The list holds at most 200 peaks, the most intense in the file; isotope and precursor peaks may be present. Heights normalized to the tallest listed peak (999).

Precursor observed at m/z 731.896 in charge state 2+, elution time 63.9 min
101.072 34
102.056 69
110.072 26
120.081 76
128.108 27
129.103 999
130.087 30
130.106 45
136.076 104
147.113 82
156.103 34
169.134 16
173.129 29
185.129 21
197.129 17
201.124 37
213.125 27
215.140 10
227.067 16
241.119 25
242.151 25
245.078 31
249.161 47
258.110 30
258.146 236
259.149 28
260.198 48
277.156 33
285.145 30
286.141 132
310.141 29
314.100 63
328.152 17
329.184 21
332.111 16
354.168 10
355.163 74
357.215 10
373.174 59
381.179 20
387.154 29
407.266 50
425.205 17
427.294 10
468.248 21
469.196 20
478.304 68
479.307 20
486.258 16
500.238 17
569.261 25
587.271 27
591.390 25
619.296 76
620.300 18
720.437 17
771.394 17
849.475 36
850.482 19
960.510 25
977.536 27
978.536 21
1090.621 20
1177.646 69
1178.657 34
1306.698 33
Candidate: [+57.0215]-VESLQEEIAFLK (prob. 85%); or none of these (prob. 15%)
Modifications: carbamidomethylation on the N-terminus
Molecular formula: C66H107N15O22
Calculated mass: 1461.7715 Da
Intensity explained: 76%
Cleavages seen: 11 of 11
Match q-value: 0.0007
Neutral mass: 1461.777 Da
Stretches of unproven order: none
Peak labels:
101.072  Imm-Q
102.056  Imm-E
120.081  Imm-F
129.103  a1
130.087  y1-NH3
130.106  a1 M+1
147.113  y1
173.129  int(SL-CO)
185.129  int(IA)
201.124  int(SL)
242.151  int(LQ)
258.110  int(QE)
258.146  a2
259.149  a2 M+1
260.198  y2
286.141  b2
329.184  int(SLQ)
355.163  b3-H2O
373.174  b3
387.154  int(QEE)
407.266  y3
468.248  b4-H2O
478.304  y4
479.307  y4 M+1
486.258  b4
500.238  int(LQEE)
591.390  y5
720.437  y6
849.475  y7
850.482  y7 M+1
960.510  y8-NH3
977.536  y8
978.536  y8 M+1
1090.621  y9
1177.646  y10
1178.657  y10 M+1
1306.698  y11

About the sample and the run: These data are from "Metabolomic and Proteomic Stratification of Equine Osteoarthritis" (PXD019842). Sample: Equus caballus. Synovial fluid treated with hyaluronidase and filtered; native or ProteoMiner-depleted; trypsin (plus Lys-C for depleted) digestion; nanoLC Q Exactive, 60, 90 or 120 min gradients. Conditions of this sample: material: synovial fluid; extract: ProteoMiner depleted. Digested with trypsin. Instrument = Q Exactive.